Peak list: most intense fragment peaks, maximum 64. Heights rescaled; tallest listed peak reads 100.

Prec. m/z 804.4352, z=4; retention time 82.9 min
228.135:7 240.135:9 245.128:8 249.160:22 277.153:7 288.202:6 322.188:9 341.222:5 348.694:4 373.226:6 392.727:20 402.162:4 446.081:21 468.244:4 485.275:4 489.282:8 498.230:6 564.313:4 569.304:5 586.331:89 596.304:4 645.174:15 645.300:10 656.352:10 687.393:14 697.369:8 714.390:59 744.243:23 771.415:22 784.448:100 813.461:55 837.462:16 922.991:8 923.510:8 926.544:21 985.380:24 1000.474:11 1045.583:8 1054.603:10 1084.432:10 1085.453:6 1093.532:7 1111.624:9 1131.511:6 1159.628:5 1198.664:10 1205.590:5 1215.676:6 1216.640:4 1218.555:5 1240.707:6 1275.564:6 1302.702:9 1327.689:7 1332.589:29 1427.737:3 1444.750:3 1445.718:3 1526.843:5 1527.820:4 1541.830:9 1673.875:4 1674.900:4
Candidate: GTKPFKPLEQLMGVFPAASGNFLPPTWRK (confidence 0.90)
Elemental formula: C152H232N38O37S | Theoretical neutral mass: 3213.7161 Da | Mass error: -1.4 ppm | Intensity explained: 36% | Bond coverage: 9 of 28 | Precursor neutral mass: 3213.712 Da | Stretches of unproven order: G1-M12, G20-L23, P25-K29
Annotation:
784.45  y6
714.39  b13 2+
771.42  y14 2+
392.73  y6 2+
837.46  b15 2+
687.39  y5
1302.70  y11
1541.83  y14
240.14  internal-PAA
922.99  y17 2+
373.23  internal-KPF
1215.68  y10
498.23  internal-PAASGN
1526.84  b14
1673.88  b15
468.24  internal-PLEQ
1427.74  y13-NH3
1444.75  y13

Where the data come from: The sample derives from Mus musculus. Experimental condition: material: nuclear extract; extract: GFP-trap immunoprecipitate. The digestion used trypsin. Run on Q Exactive HF-X, fragmented with HCD.